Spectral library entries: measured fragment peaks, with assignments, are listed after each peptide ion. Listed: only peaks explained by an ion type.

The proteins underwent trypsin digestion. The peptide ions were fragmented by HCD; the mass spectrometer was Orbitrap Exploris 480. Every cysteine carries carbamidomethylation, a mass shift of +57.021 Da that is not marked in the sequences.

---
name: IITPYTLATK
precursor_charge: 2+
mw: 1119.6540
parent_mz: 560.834
mz: [129.102, 130.086, 136.076, 147.113, 199.180, 227.175, 397.226, 432.286, 533.332, 696.394, 793.444, 894.478, 1007.569]
I: [963, 278, 381, 845, 1000, 563, 302, 116, 128, 154, 540, 708, 129]
ann: ["y1-H2O", "y1-NH3", "immonium Y", "y1", "a2", "b2", "y7^2", "y4", "y5", "y6", "y7", "y8", "y9"]
Match probability: 0.99

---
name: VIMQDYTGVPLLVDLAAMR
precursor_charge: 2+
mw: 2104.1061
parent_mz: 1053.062
mz: [136.076, 175.119, 185.165, 211.144, 213.160, 217.137, 244.093, 245.130, 260.106, 279.098, 306.159, 344.202, 362.134, 373.191, 375.133, 377.195, 380.145, 407.157, 448.234, 488.216, 538.197, 561.317, 587.286, 676.344, 775.413, 888.497, 908.417, 1001.576, 1081.614, 1098.633, 1197.702, 1254.723, 1355.773, 1518.833, 1633.870, 1744.887]
I: [25, 51, 141, 19, 171, 14, 61, 13, 87, 14, 16, 22, 13, 19, 154, 27, 15, 26, 31, 26, 21, 155, 45, 68, 49, 47, 24, 16, 20, 1000, 61, 263, 235, 116, 123, 19]
ann: ["immonium Y", "y1", "a2", "internal PL", "b2", "internal IM-CO", "internal QD", "internal IM", "internal MQ", "internal DY", "y2", "b3", "internal DYT-H2O", "internal IMQ", "internal MQD", "y3", "internal DYT", "internal QDY", "y4", "internal IMQD", "internal MQDY", "y5", "b5", "y6", "y7", "y8", "b8", "y9", "y10-NH3", "y10", "y11", "y12", "y13", "y14", "y15", "y16-NH3"]
Match probability: 0.99